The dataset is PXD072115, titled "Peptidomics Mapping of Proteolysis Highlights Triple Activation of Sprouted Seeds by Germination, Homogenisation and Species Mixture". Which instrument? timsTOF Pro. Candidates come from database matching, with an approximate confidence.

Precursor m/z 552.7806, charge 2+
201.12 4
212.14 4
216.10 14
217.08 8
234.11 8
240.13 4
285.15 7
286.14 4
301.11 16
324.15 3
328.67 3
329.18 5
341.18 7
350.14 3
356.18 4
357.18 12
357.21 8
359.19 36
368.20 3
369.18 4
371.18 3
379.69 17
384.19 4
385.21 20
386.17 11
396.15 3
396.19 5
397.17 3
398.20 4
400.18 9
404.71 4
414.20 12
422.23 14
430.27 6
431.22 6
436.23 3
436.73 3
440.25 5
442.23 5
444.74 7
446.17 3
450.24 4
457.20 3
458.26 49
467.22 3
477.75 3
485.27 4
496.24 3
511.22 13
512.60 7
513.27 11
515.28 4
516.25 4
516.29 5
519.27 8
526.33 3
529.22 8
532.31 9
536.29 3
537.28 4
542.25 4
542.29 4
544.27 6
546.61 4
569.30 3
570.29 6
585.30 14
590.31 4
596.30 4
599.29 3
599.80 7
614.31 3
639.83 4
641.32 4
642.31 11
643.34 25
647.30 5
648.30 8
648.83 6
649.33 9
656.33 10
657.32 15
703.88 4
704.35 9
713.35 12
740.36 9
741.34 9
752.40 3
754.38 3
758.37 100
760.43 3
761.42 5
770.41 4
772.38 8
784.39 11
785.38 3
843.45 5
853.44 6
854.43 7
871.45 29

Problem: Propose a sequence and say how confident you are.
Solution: {"TKEVGQDIQS": "firm, 99%"}

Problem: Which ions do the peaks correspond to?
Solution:
234.11  y2
647.30  y6
359.19  b3
458.26  b4
515.28  b5
643.34  b6
758.37  b7
379.69  b7++
871.45  b8
436.23  b8++
216.10  y2-H2O
217.08  y2-NH3
329.18  y3-H2O
212.14  b2-H2O
341.18  b3-H2O
440.25  b4-H2O
740.36  b7-H2O
741.34  b7-NH3
853.44  b8-H2O
854.43  b8-NH3
430.27  a4
843.45  a8
544.27  prec-NH3++
285.15  int VGQ
286.14  int EVG
301.11  int GQD
357.18  int QDI
357.21  int KEV
400.18  int VGQD
414.20  int EVGQ
436.73  b8++ 13C